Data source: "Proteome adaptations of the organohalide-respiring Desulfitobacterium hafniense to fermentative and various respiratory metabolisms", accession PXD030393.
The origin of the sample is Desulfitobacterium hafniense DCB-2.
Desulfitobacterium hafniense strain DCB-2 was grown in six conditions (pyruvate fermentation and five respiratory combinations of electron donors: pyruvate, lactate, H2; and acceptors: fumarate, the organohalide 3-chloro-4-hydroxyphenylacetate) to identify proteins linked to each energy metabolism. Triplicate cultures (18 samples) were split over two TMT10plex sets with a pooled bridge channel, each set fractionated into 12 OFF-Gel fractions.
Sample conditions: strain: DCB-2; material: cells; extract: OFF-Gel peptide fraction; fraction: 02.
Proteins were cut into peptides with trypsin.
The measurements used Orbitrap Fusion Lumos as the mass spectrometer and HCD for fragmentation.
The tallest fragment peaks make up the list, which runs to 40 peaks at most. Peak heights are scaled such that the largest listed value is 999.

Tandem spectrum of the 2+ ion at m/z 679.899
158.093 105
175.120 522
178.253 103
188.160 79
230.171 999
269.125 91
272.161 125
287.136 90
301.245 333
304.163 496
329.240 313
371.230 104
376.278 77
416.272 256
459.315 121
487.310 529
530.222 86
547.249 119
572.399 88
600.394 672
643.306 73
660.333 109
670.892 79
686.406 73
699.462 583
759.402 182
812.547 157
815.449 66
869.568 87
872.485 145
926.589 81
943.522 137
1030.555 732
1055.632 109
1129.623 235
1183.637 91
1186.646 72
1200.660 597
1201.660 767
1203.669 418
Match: (+229.16)-VSAIVLGGEER
Conf.: 99%
Elemental formula: C56[13C]4H104N15[15N]O19; Monoisotopic mass: 1357.7768 Da; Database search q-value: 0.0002; Protein: 2-C-methyl-D-erythritol 4-phosphate cytidylyltransferase (ispD, B8G1T8); Residues: 74-84; Species: Desulfitobacterium hafniense
Ions assigned: 158.09: y1-NH3 | 175.12: y1 | 230.17: tag ion | 272.16: int(SAI) | 287.14: y2-NH3 | 301.25: a1 | 304.16: y2 | 329.24: b1 | 371.23: int(SAIV) | 416.27: b2 | 459.32: a3 | 487.31: b3 | 530.22: y5-NH3 | 547.25: y5 | 572.40: a4 | 600.39: b4 | 643.31: y6-NH3 | 660.33: y6 | 670.89: precursor-H2O^2+ | 699.46: b5 | 759.40: y7 | 812.55: b6 | 869.57: b7 | 872.49: y8 | 926.59: b8 | 943.52: y9 | 1030.56: y10 | 1055.63: b9